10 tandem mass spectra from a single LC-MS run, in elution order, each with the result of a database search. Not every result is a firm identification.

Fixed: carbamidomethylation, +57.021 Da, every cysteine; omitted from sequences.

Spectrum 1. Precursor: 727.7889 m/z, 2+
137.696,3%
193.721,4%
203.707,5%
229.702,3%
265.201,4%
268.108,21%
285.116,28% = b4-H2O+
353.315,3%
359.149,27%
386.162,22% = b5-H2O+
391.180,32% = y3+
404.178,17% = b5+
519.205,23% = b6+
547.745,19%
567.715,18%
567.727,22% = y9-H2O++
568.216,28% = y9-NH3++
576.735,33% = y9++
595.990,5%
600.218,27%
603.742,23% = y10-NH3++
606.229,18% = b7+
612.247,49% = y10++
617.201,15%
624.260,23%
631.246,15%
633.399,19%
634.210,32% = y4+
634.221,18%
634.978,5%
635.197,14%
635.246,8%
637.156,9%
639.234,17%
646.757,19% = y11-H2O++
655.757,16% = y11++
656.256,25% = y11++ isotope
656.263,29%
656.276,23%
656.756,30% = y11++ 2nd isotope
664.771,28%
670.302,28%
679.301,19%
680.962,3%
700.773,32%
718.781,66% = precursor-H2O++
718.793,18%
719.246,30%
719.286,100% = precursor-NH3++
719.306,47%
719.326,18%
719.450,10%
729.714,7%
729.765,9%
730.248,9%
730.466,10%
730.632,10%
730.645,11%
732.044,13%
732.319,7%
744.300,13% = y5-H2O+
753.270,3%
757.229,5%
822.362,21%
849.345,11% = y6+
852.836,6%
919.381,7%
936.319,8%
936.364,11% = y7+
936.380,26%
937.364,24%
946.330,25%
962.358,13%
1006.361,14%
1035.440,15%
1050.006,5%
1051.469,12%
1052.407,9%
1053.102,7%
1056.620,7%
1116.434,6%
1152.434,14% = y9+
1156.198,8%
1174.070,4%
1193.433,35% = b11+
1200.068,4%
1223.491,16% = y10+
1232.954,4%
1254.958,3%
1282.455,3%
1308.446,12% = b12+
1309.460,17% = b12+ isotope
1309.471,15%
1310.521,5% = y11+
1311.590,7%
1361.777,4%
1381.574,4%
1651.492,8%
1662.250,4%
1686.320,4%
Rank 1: GSSATDSSKY(+79.97)EDK, probability 99%
Formula: C55H88N15O29P
Protein match: PWWP domain-containing protein 2A (PWWP2A, Q96N64)
Residues whose order the peaks leave open: G1-S2, S8-K9

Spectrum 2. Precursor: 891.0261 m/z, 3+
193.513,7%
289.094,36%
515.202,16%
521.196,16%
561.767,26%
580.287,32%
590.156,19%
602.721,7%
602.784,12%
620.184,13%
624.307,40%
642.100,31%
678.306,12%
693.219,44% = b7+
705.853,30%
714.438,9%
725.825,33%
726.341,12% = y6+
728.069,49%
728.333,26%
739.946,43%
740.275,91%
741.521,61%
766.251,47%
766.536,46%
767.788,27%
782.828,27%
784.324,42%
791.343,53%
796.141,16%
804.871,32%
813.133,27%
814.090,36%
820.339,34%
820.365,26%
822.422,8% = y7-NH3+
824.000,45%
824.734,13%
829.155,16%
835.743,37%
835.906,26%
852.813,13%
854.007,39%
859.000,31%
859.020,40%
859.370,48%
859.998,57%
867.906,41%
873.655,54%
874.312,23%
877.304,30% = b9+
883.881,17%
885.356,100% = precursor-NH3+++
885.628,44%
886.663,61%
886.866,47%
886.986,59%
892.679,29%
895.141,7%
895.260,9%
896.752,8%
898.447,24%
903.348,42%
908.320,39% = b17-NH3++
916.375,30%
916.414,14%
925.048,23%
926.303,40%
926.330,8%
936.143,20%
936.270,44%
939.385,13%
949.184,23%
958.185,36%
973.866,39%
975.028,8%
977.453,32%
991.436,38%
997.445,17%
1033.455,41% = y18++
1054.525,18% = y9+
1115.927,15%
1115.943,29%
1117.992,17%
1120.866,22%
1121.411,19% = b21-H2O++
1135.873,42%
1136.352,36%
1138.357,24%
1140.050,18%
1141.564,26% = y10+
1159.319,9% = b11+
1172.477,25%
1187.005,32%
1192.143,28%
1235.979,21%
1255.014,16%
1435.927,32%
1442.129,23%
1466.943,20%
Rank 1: SDGACDSPSS(+79.97)DKENSSQIAQDHQK, probability 40%; or SDGACDSPS(+79.97)SDKENSSQIAQDHQK, probability 30%; or S(+79.97)DGACDSPSSDKENSSQIAQDHQK, probability 10%; or SDGACDS(+79.97)PSSDKENSSQIAQDHQK, probability 5%; or anything else, probability 15%
The fragments leave the site open.
Protein match: Tyrosine-protein kinase BAZ1B (BAZ1B, Q9UIG0)

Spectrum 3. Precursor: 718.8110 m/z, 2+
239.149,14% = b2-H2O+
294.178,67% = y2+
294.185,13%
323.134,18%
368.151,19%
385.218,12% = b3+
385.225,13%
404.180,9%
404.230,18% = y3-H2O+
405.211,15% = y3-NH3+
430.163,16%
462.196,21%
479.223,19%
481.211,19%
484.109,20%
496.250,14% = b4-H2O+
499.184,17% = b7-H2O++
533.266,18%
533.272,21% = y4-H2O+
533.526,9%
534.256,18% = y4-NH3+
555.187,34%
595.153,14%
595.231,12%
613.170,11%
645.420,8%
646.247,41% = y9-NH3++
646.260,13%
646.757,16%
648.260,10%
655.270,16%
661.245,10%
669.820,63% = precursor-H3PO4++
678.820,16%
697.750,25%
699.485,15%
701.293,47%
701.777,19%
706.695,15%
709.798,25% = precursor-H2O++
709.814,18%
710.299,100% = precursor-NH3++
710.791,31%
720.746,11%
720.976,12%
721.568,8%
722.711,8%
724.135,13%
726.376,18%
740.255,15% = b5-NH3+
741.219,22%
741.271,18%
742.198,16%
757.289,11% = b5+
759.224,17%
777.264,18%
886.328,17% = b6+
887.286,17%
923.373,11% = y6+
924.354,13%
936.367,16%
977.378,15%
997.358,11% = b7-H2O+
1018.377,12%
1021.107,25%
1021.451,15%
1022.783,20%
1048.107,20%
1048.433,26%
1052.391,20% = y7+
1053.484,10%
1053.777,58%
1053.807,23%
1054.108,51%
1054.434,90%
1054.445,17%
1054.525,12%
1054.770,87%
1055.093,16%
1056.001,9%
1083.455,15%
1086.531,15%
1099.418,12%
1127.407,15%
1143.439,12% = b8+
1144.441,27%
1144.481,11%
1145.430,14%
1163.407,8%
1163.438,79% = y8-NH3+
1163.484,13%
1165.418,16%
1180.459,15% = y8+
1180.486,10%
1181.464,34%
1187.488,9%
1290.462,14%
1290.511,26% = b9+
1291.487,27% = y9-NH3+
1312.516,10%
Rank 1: KQQEY(+79.97)EEQFK, probability 99%
Formula: C60H90N15O24P
Protein match: PSME3-interacting protein (PSME3IP1, Q9GZU8)
Residues whose order the peaks leave open: K1-Q2, E7-Q8

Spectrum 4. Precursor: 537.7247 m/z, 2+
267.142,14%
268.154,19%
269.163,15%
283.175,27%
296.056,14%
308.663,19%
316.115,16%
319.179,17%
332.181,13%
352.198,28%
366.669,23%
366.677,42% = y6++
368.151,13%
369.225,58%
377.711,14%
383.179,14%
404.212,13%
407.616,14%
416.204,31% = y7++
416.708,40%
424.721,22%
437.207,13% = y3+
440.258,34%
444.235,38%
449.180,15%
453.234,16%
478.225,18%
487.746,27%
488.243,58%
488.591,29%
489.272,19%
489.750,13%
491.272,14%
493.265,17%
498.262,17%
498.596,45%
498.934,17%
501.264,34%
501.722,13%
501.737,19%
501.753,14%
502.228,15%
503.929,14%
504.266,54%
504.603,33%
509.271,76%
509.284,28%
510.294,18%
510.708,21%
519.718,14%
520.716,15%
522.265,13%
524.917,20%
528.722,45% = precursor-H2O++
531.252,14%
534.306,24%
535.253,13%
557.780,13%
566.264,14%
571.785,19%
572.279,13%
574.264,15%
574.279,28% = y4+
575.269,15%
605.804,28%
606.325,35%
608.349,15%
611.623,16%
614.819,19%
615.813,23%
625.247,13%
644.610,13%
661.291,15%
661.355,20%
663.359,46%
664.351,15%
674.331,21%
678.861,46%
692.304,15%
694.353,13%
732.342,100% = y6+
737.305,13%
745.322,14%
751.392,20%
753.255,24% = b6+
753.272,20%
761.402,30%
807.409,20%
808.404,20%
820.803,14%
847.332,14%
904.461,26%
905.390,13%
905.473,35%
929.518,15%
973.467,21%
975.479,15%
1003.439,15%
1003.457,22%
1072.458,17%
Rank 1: Y(+79.97)VGTHDFR, probability 90%
Formula: C45H64N13O16P
Protein match: tRNA pseudouridine(38/39) synthase (PUS3, Q9BZE2)
Residues whose order the peaks leave open: G3-T4, F7-R8

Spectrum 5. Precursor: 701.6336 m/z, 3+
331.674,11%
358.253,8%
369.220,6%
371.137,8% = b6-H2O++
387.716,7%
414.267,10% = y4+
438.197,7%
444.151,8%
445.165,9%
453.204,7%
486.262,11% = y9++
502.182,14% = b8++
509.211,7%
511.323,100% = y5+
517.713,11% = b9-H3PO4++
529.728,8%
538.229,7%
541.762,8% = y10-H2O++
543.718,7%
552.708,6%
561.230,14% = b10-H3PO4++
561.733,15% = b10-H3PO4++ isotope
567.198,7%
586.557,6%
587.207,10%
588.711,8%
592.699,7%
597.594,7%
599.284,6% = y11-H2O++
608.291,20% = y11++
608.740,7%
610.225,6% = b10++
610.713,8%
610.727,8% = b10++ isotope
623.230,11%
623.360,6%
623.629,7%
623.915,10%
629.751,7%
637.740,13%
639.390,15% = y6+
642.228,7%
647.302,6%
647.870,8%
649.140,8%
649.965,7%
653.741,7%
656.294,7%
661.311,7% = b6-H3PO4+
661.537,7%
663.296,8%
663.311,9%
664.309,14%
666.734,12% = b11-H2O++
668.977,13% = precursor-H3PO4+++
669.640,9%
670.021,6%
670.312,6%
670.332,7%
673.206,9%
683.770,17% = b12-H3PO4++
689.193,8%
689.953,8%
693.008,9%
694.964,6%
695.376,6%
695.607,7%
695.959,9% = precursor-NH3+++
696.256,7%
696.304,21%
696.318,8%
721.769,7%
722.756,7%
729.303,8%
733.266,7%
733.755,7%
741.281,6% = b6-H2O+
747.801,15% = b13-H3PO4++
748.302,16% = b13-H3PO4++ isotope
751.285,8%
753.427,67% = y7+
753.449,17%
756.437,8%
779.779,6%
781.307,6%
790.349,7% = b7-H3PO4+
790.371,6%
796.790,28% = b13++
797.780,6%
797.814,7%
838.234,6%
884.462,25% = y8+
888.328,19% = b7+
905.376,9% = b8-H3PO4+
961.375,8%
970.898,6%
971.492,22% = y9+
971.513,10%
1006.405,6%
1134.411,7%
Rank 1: YRSQS(+79.97)GEDESMNQPGPIK, probability 55%; or YRS(+79.97)QSGEDESMNQPGPIK, probability 40%
The fragments leave the site open.
Protein match: Peroxisomal ATPase PEX1 (PEX1, O43933)

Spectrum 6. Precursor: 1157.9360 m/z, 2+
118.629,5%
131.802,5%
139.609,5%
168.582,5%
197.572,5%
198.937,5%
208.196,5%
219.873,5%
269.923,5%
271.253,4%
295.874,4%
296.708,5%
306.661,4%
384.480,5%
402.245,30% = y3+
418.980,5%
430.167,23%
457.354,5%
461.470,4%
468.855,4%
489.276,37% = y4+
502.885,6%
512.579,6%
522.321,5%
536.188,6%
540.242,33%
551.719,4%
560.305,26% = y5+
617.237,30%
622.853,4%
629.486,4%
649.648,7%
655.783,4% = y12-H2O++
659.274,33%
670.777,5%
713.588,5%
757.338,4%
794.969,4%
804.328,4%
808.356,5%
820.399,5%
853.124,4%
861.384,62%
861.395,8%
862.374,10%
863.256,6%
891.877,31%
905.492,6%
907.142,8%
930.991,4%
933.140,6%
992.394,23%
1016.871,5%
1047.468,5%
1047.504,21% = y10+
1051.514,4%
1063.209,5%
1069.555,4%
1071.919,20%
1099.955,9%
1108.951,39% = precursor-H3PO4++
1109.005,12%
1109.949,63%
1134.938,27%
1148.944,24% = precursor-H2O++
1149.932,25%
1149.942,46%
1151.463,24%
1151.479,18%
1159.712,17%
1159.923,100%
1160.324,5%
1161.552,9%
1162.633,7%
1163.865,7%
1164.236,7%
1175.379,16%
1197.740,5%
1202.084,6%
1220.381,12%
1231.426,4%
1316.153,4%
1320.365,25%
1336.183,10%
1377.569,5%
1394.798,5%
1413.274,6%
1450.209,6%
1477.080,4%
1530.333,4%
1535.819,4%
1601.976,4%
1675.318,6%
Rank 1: MS(+79.97)PMGTASGSNS(+79.97)PTSDSASVQR, probability 20%; or MSPMGTAS(+79.97)GSNS(+79.97)PTSDSASVQR, probability 15%; or MSPMGT(+79.97)ASGSNS(+79.97)PTSDSASVQR, probability 10%; or MSPMGTASGS(+79.97)NS(+79.97)PTSDSASVQR, probability 5%; or anything else, probability 50%
The fragments leave the site open.

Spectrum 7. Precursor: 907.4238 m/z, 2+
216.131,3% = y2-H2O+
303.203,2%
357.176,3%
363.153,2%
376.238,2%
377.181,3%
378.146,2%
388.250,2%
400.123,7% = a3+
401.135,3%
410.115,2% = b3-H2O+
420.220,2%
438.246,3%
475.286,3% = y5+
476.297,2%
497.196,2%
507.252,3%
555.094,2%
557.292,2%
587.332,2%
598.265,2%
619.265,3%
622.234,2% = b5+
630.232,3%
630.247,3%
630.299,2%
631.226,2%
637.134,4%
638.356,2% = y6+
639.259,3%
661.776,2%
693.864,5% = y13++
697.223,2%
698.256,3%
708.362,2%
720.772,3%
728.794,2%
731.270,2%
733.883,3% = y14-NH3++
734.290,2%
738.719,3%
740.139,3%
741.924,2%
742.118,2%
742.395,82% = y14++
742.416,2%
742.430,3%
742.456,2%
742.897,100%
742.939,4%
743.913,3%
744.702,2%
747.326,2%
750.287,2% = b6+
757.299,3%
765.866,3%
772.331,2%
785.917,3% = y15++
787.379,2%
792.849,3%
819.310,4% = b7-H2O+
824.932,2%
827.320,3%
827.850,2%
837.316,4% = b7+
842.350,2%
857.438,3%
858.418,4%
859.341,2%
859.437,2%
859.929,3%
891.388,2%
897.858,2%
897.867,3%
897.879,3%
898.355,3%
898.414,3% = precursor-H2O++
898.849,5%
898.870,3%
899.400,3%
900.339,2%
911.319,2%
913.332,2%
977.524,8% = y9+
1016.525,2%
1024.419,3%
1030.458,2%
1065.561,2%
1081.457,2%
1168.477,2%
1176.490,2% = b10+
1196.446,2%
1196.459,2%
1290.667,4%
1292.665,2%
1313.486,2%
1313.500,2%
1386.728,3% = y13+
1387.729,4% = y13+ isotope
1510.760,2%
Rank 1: Y(+79.97)SPPPQSPELYVAASK, probability 98%
Formula: C80H121N18O28P
Protein match: N-alpha-acetyltransferase 35, NatC auxiliary subunit (NAA35, Q5VZE5)
Residues whose order the peaks leave open: P8-L10, V12-K16

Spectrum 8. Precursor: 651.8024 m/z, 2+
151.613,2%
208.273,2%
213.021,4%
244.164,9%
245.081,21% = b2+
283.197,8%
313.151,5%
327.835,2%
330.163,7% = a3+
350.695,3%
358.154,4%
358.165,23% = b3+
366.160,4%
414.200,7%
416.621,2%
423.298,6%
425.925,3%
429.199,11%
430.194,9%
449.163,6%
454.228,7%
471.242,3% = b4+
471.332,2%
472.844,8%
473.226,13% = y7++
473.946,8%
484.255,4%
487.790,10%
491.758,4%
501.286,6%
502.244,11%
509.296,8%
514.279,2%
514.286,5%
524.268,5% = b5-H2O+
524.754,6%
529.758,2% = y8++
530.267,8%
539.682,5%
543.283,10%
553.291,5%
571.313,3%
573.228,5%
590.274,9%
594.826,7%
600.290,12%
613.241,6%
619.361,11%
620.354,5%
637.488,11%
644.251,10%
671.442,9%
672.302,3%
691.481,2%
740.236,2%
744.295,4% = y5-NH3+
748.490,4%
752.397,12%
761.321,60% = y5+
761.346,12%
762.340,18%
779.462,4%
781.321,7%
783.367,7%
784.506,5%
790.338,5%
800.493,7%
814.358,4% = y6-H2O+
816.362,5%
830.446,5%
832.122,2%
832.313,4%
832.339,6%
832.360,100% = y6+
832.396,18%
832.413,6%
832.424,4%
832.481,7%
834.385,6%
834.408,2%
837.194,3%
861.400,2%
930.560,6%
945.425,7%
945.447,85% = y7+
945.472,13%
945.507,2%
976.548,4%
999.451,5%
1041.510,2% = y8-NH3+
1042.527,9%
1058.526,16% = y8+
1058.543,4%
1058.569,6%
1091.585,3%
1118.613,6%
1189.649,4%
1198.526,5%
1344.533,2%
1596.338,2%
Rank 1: DELIAY(+79.97)ELTR, probability 90%
Formula: C54H88N13O22P
Protein match: Ubiquitin carboxyl-terminal hydrolase 13 (USP13, Q92995)
Residues whose order the peaks leave open: D1-E2, Y6-R10

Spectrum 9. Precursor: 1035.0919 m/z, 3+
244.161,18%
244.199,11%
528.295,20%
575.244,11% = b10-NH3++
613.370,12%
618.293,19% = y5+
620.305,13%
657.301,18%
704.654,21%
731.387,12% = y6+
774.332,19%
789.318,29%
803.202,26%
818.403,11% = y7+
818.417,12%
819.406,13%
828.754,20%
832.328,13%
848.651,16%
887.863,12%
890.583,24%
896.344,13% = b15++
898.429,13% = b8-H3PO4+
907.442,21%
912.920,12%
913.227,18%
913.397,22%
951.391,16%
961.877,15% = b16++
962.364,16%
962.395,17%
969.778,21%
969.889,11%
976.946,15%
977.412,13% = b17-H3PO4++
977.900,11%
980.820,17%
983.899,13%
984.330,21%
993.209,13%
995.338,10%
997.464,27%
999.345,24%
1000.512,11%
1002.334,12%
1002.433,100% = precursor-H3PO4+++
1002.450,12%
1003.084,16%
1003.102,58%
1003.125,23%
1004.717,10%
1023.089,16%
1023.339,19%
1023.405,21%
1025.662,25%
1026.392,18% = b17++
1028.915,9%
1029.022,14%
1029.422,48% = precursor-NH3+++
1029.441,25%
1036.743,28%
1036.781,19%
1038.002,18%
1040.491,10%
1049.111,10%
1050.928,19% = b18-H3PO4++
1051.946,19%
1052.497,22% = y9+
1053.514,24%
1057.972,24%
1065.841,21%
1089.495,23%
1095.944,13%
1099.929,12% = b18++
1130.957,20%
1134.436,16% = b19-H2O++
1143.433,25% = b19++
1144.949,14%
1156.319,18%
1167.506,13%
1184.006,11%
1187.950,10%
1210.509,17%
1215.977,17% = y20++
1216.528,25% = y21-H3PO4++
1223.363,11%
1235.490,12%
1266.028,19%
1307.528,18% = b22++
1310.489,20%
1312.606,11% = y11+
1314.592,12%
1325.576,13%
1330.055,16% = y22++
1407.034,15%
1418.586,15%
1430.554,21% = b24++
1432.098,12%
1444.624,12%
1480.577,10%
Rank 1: LEDSEVRS(+79.97)VAS(+79.97)NQSEMEFSSLQDMPK, probability 30%; or LEDSEVRS(+79.97)VASNQS(+79.97)EMEFSSLQDMPK, probability 25%; or LEDSEVRSVAS(+79.97)NQS(+79.97)EMEFSSLQDMPK, probability 20%; or LEDS(+79.97)EVRSVAS(+79.97)NQSEMEFSSLQDMPK, probability 15%; or anything else, probability 10%
The fragments leave the site open.
Protein match: Cell cycle and apoptosis regulator protein 2 (CCAR2, Q8N163)

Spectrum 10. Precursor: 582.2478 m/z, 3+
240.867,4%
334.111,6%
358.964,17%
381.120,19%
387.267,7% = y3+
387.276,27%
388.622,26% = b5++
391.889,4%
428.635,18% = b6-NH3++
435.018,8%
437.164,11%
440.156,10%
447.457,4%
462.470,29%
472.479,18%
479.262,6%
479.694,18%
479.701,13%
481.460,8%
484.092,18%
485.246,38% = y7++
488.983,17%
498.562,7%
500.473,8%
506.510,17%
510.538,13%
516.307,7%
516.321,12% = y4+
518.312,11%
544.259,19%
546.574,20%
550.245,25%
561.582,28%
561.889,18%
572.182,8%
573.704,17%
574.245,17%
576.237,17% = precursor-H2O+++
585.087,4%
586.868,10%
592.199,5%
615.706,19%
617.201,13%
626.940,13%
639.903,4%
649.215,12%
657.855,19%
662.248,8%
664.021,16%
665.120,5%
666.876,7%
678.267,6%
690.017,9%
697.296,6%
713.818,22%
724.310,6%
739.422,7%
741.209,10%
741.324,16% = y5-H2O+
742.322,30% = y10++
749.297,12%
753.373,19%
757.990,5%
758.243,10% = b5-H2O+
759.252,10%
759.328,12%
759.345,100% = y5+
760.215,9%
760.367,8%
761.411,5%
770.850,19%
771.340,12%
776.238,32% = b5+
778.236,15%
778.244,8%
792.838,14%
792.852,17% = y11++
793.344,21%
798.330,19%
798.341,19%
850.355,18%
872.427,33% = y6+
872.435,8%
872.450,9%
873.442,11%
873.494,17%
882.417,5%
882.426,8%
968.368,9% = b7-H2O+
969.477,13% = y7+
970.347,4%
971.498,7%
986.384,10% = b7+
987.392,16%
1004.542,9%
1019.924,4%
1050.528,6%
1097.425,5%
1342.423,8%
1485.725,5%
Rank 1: CTY(+79.97)RDPLY(+79.97)EIVR, probability 98%
Formula: C70H111N19O27P2S
Protein match: Activity-dependent neuroprotector homeobox protein (ADNP, Q9H2P0)
Residues whose order the peaks leave open: Y3-D5, I10-R12

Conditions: Material from Homo sapiens was analysed. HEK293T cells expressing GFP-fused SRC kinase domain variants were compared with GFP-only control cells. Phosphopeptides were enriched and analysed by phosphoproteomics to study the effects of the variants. Sample details: strain: HEK293T; material: cell lysate; extract: TiO2 phosphopeptide enrichment. Protease: trypsin.